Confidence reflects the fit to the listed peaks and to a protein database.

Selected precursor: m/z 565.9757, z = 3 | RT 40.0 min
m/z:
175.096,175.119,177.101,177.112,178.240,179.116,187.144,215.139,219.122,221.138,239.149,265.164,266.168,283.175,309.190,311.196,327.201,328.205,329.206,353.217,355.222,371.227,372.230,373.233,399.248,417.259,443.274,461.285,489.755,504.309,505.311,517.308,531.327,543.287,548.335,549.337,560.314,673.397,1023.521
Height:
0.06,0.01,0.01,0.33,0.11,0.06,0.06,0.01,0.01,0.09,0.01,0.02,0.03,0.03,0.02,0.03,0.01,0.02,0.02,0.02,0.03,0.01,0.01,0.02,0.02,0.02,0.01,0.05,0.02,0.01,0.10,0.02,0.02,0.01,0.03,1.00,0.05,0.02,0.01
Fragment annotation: 175.119 is y1; 187.144 is a2; 215.139 is b2; 543.287 is y4-NH3; 560.314 is y4; 673.397 is y5; 1023.521 is b9
Suggested sequence: TLNNKFASFIDK[+43.0058]VR - 0.40

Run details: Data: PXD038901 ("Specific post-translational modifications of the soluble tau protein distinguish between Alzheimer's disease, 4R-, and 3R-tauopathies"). Species: Homo sapiens. Sarkosyl fractionation of cortex; soluble tau immunoprecipitated (HJ8.7), insoluble pellet urea-solubilised; trypsin digestion; nanoLC C18, Orbitrap Fusion Lumos, DDA HCD for PTMs and SureQuant PRM with AQUA peptides for isoforms. Recorded for this sample: material: post mortem brain cortex. Digestion enzyme: trypsin. Instrument: Orbitrap Fusion Lumos (fragmentation by HCD).